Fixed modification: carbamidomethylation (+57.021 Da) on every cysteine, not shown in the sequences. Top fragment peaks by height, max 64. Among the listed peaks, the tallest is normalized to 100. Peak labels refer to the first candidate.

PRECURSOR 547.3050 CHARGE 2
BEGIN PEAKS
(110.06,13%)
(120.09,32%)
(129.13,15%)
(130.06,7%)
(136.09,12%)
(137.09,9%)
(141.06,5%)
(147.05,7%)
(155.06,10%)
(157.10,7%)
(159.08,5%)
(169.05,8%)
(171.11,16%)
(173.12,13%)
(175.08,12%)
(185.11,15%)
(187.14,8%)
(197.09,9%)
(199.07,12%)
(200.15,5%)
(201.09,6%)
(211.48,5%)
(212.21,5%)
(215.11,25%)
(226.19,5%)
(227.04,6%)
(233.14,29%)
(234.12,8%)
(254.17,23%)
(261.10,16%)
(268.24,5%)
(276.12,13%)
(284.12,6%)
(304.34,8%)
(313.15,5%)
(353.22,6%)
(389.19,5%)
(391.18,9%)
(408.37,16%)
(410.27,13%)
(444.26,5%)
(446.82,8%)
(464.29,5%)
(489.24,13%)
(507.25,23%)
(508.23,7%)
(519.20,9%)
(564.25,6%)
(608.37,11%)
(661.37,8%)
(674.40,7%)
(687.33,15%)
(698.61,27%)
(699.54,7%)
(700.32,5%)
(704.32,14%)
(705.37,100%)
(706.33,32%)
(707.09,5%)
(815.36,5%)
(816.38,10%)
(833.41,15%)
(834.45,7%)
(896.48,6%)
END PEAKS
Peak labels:
y7	705.37
y7 M+1	706.33
immonium F	120.09
a2	233.14
y5	507.25
y5²⁺	254.17
b2	261.10
y8-H2O²⁺	408.37
y1	185.11
y8	833.41
y7-H2O	687.33
y4	410.27
y5-H2O	489.24
y6	608.37
y8-NH3	816.38
y8 M+1	834.45
y5 M+1	508.23
y7²⁺	353.22
y8-H2O	815.36
b3	389.19
y3	313.15
Call: IFQPTPPGAR[+10.0083] (high)
PTMs: a heavy SILAC label on R10 | Calculated monoisotopic mass: 1092.5955 Da | Error: -0.1 ppm | Intensity explained: 51% | From protein: Pre-mRNA-splicing factor ATP-dependent RNA helicase DHX16 (DHX16, O60231) | Species: Homo sapiens | Neutral mass: 1092.595 Da

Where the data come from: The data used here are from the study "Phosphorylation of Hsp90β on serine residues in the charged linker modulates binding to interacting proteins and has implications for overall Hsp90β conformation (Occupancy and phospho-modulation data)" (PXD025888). Organism(s): Homo sapiens. Data acquired on Orbitrap Fusion. Fragment m/z values are accurate only to about 0.5.